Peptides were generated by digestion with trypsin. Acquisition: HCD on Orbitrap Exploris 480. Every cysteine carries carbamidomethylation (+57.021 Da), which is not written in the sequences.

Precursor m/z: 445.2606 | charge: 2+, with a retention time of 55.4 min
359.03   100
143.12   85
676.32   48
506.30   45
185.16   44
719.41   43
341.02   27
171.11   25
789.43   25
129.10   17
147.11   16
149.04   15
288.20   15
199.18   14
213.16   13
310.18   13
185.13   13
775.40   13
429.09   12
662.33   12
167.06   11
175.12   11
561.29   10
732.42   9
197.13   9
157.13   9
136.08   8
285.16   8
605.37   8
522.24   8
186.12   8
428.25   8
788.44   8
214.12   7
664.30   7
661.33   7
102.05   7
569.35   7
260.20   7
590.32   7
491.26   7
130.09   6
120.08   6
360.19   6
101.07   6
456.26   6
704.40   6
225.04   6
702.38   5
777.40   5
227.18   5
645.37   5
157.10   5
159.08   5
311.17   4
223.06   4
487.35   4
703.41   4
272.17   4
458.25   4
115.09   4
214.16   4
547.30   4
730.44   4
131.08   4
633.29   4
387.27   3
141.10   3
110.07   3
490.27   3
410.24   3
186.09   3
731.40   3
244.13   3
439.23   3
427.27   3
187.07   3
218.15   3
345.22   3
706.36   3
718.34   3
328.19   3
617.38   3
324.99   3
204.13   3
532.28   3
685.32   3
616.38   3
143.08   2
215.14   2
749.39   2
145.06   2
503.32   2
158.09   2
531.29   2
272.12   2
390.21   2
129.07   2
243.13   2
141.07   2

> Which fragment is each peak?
[(147.11, "y1"), (310.18, "y2"), (506.30, "y4"), (605.37, "y5"), (719.41, "y6"), (171.11, "b2"), (285.16, "b3"), (129.10, "y1-18"), (130.09, "y1-17"), (702.38, "y6-17"), (143.12, "a2"), (360.19, "internal PVY"), (410.24, "internal VNVP"), (136.08, "imm Y")]

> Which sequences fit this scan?
AVNVPVYK
How sure: 0.95

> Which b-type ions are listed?
b2 and b3.

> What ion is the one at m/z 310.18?
The peak at m/z 310.18 is y2: the last 2 residues (YK), charge 1+.